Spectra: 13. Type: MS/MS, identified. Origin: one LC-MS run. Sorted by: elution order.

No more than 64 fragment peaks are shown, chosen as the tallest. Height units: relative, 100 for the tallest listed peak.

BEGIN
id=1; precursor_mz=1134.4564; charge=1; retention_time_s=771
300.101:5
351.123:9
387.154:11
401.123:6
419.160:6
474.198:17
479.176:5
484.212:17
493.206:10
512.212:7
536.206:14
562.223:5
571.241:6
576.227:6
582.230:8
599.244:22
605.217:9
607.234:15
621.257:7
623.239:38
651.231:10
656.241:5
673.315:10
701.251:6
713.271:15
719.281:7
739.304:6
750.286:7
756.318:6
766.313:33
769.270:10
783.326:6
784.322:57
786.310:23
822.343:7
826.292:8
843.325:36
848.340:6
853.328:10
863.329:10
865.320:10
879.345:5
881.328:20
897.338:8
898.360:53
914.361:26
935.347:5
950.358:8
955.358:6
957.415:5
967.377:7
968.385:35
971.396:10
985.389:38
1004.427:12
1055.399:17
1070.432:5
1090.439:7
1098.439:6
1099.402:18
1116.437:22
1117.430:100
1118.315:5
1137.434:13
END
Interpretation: YGAGYSGQNSM, 0.90
Labelled peaks:
- 351.123: y3
- 387.154: internal SGQN
- 484.212: a5
- 512.212: b5
- 536.206: y5
- 571.241: a6
- 599.244: b6
- 605.217: y6-H2O
- 623.239: y6
- 756.318: a8
- 766.313: b8-H2O
- 769.270: y7-NH3
- 784.322: b8
- 786.310: y7
- 826.292: y8-NH3
- 843.325: y8
- 881.328: b9-NH3
- 897.338: y9-NH3
- 898.360: b9
- 914.361: y9
- 967.377: b10-H2O
- 968.385: b10-NH3
- 971.396: y10
- 985.389: b10
- 1116.437: p-H2O
- 1117.430: p-NH3

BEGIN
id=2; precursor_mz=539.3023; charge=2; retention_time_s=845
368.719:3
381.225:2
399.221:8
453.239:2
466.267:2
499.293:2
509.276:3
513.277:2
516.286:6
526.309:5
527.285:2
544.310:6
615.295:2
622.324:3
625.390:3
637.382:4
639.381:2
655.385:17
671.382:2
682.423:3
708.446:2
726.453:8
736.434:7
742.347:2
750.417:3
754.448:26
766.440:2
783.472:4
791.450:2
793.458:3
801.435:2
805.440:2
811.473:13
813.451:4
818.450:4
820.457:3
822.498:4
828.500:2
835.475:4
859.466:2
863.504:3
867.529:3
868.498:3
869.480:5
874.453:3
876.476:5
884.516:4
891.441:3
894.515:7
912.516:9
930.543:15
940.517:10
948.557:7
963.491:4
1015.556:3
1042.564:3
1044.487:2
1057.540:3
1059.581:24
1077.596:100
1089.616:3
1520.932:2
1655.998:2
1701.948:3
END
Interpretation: EIRQKVGTF, 0.99
Labelled peaks:
- 368.719: b6-H2O²⁺
- 381.225: b3-H2O
- 466.267: y8-NH3²⁺
- 499.293: a4
- 509.276: b4-H2O
- 527.285: b4
- 637.382: b5-H2O
- 655.385: b5
- 726.453: a6
- 736.434: b6-H2O
- 754.448: b6
- 783.472: a7
- 793.458: b7-H2O
- 811.473: b7
- 818.450: y7-NH3
- 835.475: y7
- 884.516: a8
- 894.515: b8-H2O
- 912.516: b8
- 930.543: y8-H2O
- 948.557: y8
- 1077.596: p

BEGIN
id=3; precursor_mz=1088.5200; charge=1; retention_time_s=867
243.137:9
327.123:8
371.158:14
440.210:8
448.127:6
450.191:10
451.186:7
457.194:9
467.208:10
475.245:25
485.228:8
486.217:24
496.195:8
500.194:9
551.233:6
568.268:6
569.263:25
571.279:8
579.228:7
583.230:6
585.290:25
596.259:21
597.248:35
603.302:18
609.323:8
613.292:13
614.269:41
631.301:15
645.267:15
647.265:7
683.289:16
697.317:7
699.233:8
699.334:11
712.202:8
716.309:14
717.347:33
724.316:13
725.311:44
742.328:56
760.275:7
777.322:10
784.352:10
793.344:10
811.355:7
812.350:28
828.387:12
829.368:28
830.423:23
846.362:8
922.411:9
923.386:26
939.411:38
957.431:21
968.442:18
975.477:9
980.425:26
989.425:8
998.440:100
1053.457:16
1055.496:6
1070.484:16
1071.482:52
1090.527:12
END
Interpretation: EEINQQSQL, 0.99
Labelled peaks:
- 371.158: internal NQQ
- 475.245: y4
- 485.228: internal EINQ
- 486.217: b4
- 585.290: y5-H2O
- 596.259: b5-H2O
- 597.248: b5-NH3
- 603.302: y5
- 614.269: b5
- 699.334: y6-H2O
- 717.347: y6
- 724.316: b6-H2O
- 725.311: b6-NH3
- 742.328: b6
- 811.355: b7-H2O
- 812.350: b7-NH3
- 829.368: b7
- 830.423: y7
- 939.411: b8-H2O
- 957.431: b8
- 1070.484: p-H2O
- 1071.482: p-NH3

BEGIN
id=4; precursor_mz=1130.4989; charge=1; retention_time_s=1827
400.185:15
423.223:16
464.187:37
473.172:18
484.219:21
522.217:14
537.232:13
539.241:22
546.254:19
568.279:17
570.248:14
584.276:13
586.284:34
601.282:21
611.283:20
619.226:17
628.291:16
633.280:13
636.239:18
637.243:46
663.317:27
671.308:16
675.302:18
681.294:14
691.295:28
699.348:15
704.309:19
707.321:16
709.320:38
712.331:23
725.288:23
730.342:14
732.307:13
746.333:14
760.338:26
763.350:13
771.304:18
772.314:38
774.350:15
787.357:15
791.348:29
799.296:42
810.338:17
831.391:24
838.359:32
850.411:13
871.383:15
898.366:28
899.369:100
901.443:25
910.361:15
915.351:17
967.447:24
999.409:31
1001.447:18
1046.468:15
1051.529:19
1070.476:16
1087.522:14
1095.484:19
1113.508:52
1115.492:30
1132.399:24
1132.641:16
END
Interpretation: YHYGDYVTL, 0.99
Labelled peaks:
- 464.187: b3
- 636.239: b5
- 771.304: a6
- 799.296: b6
- 898.366: b7
- 967.447: y8
- 999.409: b8

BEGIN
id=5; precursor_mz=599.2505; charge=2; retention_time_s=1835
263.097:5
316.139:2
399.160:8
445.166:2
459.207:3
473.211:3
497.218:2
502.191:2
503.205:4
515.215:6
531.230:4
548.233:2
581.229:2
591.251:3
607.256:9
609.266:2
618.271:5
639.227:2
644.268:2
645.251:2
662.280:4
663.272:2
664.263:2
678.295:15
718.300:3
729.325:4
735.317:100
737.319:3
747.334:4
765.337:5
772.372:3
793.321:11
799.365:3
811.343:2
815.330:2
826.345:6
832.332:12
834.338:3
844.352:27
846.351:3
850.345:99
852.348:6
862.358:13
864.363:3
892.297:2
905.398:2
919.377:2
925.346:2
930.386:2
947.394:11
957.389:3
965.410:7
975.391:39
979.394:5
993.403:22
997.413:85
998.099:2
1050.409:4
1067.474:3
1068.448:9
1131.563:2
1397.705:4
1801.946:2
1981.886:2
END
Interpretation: EAFDGARDMW, 0.99
Labelled peaks:
- 263.097: internal FD
- 445.166: b4-H2O
- 502.191: b5-H2O
- 607.256: y4
- 678.295: y5
- 718.300: y6-NH3
- 729.325: b7-H2O
- 735.317: y6
- 747.334: b7
- 832.332: y7-H2O
- 844.352: b8-H2O
- 850.345: y7
- 862.358: b8
- 965.410: a9
- 975.391: b9-H2O
- 979.394: y8-H2O
- 993.403: b9
- 997.413: y8
- 1068.448: y9

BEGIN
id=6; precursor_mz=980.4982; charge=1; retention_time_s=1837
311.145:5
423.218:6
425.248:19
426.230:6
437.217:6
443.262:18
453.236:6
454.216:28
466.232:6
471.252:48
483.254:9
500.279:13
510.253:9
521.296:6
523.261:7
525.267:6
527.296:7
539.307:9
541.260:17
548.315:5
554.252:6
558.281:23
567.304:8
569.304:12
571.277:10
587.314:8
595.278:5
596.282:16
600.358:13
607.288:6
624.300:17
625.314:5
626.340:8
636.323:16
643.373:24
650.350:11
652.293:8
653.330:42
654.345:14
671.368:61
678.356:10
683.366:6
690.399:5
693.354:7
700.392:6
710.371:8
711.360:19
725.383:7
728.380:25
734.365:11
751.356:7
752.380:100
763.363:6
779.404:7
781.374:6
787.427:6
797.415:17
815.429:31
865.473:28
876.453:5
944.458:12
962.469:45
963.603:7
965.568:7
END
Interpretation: DLKNSLGSF, 0.99
Labelled peaks:
- 423.218: y4
- 443.262: a4
- 453.236: b4-H2O
- 454.216: b4-NH3
- 471.252: b4
- 510.253: y5
- 541.260: b5-NH3
- 558.281: b5
- 607.288: y6-NH3
- 624.300: y6
- 625.314: y6 iso1
- 643.373: a6
- 654.345: b6-NH3
- 671.368: b6
- 700.392: a7
- 710.371: b7-H2O
- 711.360: b7-NH3
- 728.380: b7
- 734.365: y7-H2O
- 752.380: y7
- 787.427: a8
- 797.415: b8-H2O
- 815.429: b8
- 865.473: y8
- 962.469: p-H2O

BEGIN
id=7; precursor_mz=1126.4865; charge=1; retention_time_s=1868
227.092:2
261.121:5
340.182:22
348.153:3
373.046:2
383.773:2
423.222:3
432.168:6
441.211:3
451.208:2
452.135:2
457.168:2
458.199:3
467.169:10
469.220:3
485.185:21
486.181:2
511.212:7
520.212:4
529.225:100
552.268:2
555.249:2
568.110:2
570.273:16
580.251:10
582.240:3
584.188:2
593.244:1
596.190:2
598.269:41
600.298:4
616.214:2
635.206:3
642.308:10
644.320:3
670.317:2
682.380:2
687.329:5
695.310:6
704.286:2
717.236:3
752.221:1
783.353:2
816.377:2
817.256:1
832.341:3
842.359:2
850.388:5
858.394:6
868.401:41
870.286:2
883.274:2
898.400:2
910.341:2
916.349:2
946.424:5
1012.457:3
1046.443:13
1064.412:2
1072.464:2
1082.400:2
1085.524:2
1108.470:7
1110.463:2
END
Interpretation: EEPEIPYSY, 0.99
Labelled peaks:
- 261.121: internal PY
- 340.182: internal PEI
- 348.153: internal PYS
- 432.168: y3
- 467.169: b4-H2O
- 469.220: internal EPEI
- 485.185: b4
- 486.181: b4 iso1
- 511.212: y4-H2O
- 529.225: y4
- 570.273: a5
- 580.251: b5-H2O
- 598.269: b5
- 600.298: internal PEIPY
- 642.308: y5
- 687.329: internal PEIPYS
- 695.310: b6
- 850.388: y7-H2O
- 858.394: b7
- 868.401: y7
- 1108.470: p-H2O

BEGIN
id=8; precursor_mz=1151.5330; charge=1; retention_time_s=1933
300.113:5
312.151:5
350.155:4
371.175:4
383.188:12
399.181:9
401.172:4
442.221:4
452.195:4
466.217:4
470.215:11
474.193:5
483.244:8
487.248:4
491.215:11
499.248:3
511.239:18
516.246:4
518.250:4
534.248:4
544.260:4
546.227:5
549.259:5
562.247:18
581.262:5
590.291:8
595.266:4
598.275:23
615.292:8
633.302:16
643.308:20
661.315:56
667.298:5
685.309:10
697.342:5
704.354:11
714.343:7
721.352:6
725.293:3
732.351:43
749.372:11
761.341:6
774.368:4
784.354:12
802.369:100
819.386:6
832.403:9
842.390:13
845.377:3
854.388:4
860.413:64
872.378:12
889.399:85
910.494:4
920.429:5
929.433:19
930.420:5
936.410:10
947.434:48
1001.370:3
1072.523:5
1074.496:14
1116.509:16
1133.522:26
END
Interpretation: YVSPDVAQSW, 0.99
Labelled peaks:
- 300.113: internal SPD
- 312.151: internal PDV
- 383.188: internal PDVA
- 399.181: internal VSPD
- 534.248: a5
- 562.247: b5
- 590.291: y5
- 598.275: internal PDVAQS
- 643.308: b6-H2O
- 661.315: b6
- 704.354: a7
- 714.343: b7-H2O
- 732.351: b7
- 784.354: y7-H2O
- 802.369: y7
- 832.403: a8
- 842.390: b8-H2O
- 860.413: b8
- 872.378: y8-NH3
- 889.399: y8
- 929.433: b9-H2O
- 930.420: b9-NH3
- 947.434: b9
- 1133.522: p-H2O

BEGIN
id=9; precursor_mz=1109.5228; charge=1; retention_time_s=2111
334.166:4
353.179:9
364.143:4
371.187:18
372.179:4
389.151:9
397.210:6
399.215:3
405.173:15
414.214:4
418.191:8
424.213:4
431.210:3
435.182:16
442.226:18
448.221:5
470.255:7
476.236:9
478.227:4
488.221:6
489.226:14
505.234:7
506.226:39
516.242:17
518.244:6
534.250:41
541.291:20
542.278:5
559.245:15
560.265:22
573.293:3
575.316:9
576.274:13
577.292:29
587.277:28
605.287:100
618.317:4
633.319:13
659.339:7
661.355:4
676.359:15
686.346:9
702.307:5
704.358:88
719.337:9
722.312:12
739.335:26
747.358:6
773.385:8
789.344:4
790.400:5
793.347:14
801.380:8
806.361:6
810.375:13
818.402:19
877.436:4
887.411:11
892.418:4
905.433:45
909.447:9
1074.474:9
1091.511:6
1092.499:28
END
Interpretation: EAVAYAVNSW, 0.99
Labelled peaks:
- 371.187: b4
- 372.179: internal AVNS
- 448.221: internal YAVN
- 505.234: y4
- 516.242: b5-H2O
- 534.250: b5
- 559.245: y5-NH3
- 576.274: y5
- 577.292: a6
- 587.277: b6-H2O
- 605.287: b6
- 676.359: a7
- 686.346: b7-H2O
- 704.358: b7
- 722.312: y6-NH3
- 739.335: y6
- 790.400: a8
- 793.347: y7-NH3
- 801.380: b8-NH3
- 810.375: y7
- 818.402: b8
- 877.436: a9
- 887.411: b9-H2O
- 892.418: y8-NH3
- 905.433: b9
- 909.447: y8
- 1091.511: p-H2O
- 1092.499: p-NH3

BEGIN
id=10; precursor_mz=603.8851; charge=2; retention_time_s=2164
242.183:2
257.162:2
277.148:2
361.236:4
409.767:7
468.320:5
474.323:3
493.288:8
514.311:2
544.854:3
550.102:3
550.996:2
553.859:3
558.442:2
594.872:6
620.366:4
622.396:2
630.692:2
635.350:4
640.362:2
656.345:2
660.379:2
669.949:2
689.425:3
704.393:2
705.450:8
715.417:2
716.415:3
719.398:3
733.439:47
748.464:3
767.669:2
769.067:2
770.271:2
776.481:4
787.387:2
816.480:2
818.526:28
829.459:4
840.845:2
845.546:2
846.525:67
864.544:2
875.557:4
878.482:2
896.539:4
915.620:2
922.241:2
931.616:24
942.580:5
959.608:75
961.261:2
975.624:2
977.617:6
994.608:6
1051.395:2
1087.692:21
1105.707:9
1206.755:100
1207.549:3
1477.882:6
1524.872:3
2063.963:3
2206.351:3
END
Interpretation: LVVRHQLLKT, 0.99
Labelled peaks:
- 242.183: internal LK
- 361.236: y3
- 468.320: b4
- 474.323: y4
- 594.872: p-H2O²⁺
- 705.450: a6
- 715.417: b6-H2O
- 716.415: b6-NH3
- 733.439: b6
- 818.526: a7
- 846.525: b7
- 931.616: a8
- 942.580: b8-NH3
- 959.608: b8
- 994.608: y8
- 1087.692: b9
- 1206.755: p

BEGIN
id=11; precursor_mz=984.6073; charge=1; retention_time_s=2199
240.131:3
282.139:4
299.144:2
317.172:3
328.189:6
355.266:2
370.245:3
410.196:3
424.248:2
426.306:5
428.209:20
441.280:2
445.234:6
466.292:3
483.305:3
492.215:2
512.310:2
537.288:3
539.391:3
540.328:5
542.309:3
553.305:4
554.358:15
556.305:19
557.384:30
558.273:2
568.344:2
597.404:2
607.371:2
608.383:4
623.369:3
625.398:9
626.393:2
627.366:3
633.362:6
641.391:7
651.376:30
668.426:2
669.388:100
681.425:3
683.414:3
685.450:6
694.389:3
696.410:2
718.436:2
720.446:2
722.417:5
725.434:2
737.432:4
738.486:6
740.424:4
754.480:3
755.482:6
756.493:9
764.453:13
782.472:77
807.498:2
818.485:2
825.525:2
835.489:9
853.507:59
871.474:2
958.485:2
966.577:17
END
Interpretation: EVAQKLLAL, 0.99
Labelled peaks:
- 355.266: internal KLL
- 370.245: internal QKL
- 410.196: b4-H2O
- 426.306: internal KLLA
- 428.209: b4
- 441.280: internal AQKL
- 556.305: b5
- 641.391: a6
- 651.376: b6-H2O
- 668.426: y6-NH3
- 669.388: b6
- 685.450: y6
- 754.480: a7
- 756.493: y7
- 764.453: b7-H2O
- 782.472: b7
- 835.489: b8-H2O
- 853.507: b8

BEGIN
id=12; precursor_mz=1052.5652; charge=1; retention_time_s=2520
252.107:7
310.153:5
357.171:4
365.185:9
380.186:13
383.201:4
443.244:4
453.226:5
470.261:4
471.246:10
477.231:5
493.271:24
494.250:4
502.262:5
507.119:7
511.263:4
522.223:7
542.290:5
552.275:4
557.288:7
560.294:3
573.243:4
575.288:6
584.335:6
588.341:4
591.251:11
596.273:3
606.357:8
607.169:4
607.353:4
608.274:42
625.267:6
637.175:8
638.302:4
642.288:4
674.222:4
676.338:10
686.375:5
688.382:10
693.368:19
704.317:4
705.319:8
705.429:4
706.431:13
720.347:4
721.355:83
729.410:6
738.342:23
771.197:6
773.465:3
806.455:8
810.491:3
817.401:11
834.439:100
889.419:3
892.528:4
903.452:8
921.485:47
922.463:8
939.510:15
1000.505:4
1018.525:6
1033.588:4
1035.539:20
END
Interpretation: NHIQDLISL, 0.99
Labelled peaks:
- 252.107: b2
- 357.171: internal IQD
- 365.185: b3
- 470.261: internal IQDL
- 591.251: b5-NH3
- 608.274: b5
- 688.382: y6
- 693.368: a6
- 721.355: b6
- 806.455: a7
- 834.439: b7
- 903.452: b8-H2O
- 1035.539: p-NH3
Further peaks fit a co-eluting peptide: THALEWPSL (1+, m/z 1053.53): b3 310.153, y4 502.262, b5 552.275, b6 738.342

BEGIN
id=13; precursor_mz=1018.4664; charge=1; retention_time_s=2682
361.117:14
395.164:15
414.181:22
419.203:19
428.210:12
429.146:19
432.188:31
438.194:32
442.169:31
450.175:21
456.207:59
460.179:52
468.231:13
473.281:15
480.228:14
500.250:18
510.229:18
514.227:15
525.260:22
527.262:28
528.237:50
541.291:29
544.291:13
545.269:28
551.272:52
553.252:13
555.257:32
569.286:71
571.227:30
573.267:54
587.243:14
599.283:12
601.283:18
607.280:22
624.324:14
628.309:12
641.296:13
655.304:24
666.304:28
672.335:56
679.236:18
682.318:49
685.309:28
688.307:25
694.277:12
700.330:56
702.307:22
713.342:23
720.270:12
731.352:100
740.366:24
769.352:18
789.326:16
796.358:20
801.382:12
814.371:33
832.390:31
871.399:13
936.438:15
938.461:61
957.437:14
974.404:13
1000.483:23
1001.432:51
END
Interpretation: ADTPAIMNW, 0.99
Labelled peaks:
- 428.210: a5
- 438.194: b5-H2O
- 450.175: y3
- 456.207: b5
- 527.262: internal PAIMN
- 541.291: a6
- 551.272: b6-H2O
- 569.286: b6
- 672.335: a7
- 682.318: b7-H2O
- 700.330: b7
- 731.352: y6
- 796.358: b8-H2O
- 814.371: b8
- 832.390: y7
- 1001.432: p-NH3

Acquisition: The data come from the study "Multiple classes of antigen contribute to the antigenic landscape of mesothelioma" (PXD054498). In terms of species, the sample is from Homo sapiens. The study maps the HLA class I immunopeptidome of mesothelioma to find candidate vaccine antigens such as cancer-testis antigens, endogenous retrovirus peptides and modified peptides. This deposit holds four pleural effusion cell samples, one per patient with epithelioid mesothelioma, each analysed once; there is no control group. Sample conditions: material: pleural effusion cells; clinical group: epithelioid malignant pleural mesothelioma; extract: HLA class I peptides (W6/32 immunoprecipitation). Digestion enzyme: none used. Acquisition was done on Bruker Daltonics timsTOF series.